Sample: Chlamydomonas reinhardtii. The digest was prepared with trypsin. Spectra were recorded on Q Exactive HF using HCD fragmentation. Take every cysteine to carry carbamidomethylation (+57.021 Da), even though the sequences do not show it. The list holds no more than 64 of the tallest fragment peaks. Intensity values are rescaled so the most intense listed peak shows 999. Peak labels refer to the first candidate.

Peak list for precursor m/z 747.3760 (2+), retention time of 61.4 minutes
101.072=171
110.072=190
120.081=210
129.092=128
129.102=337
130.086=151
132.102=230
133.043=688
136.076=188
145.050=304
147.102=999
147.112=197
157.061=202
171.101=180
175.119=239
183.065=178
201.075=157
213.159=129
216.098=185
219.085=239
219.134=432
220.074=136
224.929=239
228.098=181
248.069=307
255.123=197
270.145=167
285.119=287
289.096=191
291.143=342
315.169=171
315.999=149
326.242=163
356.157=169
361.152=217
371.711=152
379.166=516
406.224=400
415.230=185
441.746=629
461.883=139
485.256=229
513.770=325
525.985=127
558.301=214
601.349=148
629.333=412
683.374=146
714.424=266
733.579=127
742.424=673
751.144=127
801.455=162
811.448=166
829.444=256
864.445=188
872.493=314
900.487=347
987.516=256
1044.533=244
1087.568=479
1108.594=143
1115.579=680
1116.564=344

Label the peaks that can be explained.
y1+ at 132.102; y2+ at 219.134; y3+ at 379.166; b6+ at 558.301; b7+ at 629.333; b8+ at 742.424; b8++ at 371.711; b9+ at 829.444; b9++ at 415.230; b10+ at 900.487; b11+ at 987.516; b12+ at 1044.533; b13+ at 1115.579; y3-H2O+ at 361.152; b9-H2O+ at 811.448; b9-H2O++ at 406.224; b10-H2O++ at 441.746; b11-H2O++ at 485.256; b12-H2O++ at 513.770; a8+ at 714.424; a9+ at 801.455; a10+ at 872.493; internal ASG at 216.098; internal GAC at 289.096; imm. C(cam) at 133.043

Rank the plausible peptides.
{"RGSGTVALSASGACSL": "99%"}